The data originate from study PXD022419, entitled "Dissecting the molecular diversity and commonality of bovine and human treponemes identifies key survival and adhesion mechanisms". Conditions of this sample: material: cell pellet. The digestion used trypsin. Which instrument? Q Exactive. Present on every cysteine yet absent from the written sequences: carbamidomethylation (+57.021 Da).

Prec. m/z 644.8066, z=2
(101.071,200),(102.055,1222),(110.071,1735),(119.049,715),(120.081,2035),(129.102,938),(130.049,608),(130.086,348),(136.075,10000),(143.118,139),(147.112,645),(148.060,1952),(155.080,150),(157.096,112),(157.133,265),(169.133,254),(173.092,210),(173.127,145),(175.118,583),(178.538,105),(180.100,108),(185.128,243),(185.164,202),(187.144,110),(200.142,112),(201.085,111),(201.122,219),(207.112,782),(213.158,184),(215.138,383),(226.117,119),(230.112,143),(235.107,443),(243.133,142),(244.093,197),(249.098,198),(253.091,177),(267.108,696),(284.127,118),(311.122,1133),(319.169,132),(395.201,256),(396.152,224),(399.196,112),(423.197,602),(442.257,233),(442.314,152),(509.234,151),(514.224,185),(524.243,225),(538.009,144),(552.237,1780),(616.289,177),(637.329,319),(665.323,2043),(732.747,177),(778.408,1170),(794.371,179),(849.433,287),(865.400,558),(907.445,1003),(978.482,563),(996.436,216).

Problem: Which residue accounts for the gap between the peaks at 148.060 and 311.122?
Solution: Observed 163.062, residue mass 163.063, matched to tyrosine (Y).

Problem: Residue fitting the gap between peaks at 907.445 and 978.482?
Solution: The gap is 71.037, which matches alanine (A), residue mass 71.037.

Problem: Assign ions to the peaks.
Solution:
y1 +E 148.060
y2 +Y 311.122
y10++ 616.289
b2 +GV 157.096
b4 +EH 423.197
b5 +E 552.237
b6 +L 665.323
b7 +I 778.408
b8 +E 907.445
b9 +A 978.482
y1-H2O 130.049
a2 129.102
a4 395.201
a5 524.243
a6 637.329
int(EA-CO) 173.092
int(EA) 201.085
int(AY-CO) 207.112
int(EL-CO) 215.138
int(AY) 235.107
int(EL) 243.133
int(EH-H2O) 249.098
int(EH) 267.108
int(EHE) 396.152
int(EHEL) 509.234
imm E 102.055
imm H 110.071
imm Y 136.075

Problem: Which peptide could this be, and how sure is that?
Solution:
#1 GVEHELIEAYE (0.99)

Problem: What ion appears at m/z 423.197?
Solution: Peak at m/z 423.197, assigned b4: the first 4 residues (GVEH), charge 1+.

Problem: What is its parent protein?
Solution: RelB/DinJ family addiction module antitoxin (HMPREF9195_01058, A0AA87NR79, Treponema medium), residues 76 to 86.

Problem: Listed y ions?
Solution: y1, y2 and y10.